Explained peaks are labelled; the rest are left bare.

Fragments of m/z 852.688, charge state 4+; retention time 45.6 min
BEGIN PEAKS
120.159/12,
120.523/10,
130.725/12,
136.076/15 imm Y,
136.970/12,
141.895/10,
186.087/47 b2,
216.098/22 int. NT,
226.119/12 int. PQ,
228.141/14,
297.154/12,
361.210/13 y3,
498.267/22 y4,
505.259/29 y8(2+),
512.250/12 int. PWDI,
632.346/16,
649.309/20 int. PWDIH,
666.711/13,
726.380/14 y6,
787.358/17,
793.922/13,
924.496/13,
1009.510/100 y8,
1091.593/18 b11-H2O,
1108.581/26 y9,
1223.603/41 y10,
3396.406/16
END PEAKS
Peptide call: ANLGPQLTQVSVLQYGSNTNVDVPWDIHVDK
P(correct): 0.60
Neutral mass: 3406.723 Da

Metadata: Enzymatic digestion was performed using trypsin. Spectra from Q Exactive.